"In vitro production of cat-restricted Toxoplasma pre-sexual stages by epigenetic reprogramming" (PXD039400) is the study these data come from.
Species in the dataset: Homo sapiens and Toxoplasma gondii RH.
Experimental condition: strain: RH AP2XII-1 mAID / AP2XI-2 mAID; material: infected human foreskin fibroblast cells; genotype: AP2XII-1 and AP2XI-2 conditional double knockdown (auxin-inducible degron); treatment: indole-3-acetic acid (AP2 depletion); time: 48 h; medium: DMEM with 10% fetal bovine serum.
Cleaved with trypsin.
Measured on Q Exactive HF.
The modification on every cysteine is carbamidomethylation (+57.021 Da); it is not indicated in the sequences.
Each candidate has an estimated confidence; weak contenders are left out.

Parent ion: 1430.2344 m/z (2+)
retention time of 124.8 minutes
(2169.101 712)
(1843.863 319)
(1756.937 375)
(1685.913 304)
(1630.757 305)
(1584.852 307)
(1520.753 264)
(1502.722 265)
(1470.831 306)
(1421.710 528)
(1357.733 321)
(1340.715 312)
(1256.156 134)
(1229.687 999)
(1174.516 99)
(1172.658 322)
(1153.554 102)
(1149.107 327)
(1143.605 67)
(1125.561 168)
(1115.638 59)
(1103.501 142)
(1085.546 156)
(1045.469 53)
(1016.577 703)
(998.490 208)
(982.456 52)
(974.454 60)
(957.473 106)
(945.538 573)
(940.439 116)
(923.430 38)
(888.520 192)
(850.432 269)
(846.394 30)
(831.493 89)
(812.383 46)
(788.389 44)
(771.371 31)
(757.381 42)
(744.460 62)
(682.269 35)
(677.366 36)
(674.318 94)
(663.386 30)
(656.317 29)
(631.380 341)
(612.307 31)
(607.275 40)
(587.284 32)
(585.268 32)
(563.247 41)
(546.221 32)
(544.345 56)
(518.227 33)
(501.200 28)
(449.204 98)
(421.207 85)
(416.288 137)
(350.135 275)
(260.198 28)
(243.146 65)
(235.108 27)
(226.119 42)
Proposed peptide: SFDVNKPGEEATNLQGGVAGGSISQGVLK 0.99
PTMs: none | Calculated mass: 2858.4410 Da | Share of listed intensity explained: 80% | Bond coverage: 24 of 28 | Protein: protein-synthesizing GTPase (BN1205_061320, B9PW44) | Position in protein: 255-283 | Observed mass: 2858.454 Da | Stretches of unproven order: S1-F2, G8-E9, G26-V27, L28-K29
Peak labels:
y2	260.20
y4	416.29
y5	544.35
y6	631.38
y7	744.46
y8	831.49
y9	888.52
y10	945.54
y11	1016.58
y12	1115.64
y13	1172.66
y14	1229.69
y15	1357.73
y16	1470.83
y17	1584.85
y18	1685.91
y19	1756.94
y23	2169.10
y24++	1149.11
b2	235.11
b3	350.14
b4	449.20
b5	563.25
b7	788.39
b9	974.45
b10	1103.50
b11	1174.52
b14	1502.72
b15	1630.76
b18	1843.86
y15-NH3	1340.72
b5-NH3	546.22
b6-NH3	674.32
b7-NH3	771.37
a4	421.21
prec-NH3++	1421.71
int. NK	243.15